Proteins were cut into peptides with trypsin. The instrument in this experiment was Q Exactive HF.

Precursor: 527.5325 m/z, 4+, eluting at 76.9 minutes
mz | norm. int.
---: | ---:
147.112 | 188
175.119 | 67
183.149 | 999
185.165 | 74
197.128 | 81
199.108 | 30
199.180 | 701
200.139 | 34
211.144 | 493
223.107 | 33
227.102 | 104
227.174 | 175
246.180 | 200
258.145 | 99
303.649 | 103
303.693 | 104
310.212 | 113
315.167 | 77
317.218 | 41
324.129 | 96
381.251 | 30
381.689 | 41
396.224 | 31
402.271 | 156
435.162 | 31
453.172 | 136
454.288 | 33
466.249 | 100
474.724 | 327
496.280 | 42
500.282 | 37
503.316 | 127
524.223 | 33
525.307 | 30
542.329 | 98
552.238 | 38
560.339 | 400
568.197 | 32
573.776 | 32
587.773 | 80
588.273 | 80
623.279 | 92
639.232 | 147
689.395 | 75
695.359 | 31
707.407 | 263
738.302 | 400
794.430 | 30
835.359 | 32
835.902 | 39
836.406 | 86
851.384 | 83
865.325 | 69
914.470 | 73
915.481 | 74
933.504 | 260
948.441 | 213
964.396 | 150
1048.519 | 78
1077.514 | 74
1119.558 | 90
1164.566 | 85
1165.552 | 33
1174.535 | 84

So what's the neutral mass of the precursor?
M = (m/z − 1.00728) × 4 = 2106.101 Da.

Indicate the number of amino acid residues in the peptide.
The peptide is 20 residues long.

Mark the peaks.
147.112  y1 +K
246.180  y2 +V
402.271  y4 +GV
503.316  y5 +T
560.339  y6 +G
707.407  y7 +F
933.504  y9 +PE
1048.519  y10 +D
1119.558  y11 +A
835.902  y16(2+)
227.174  b2 +LI
542.329  y6-18
689.395  y7-18
915.481  y9-18
199.180  a2
258.145  internal TGV
310.212  internal PIV
315.167  internal GTGV
324.129  internal HAD
381.251  internal PIVA
453.172  internal ADEH

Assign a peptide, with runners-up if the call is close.
LIPIVADEHADPEFGTGVVK
P(correct): 99%

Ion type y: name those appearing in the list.
y1, y2, y4, y5, y6, y7, y9, y10, y11 and y16.

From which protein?
Valine--tRNA ligase (valS, Q8DSL1), residues 255 to 274.

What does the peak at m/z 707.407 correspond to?
m/z 707.407 = y7; the last 7 residues (FGTGVVK), charge 1+.

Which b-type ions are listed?
b2.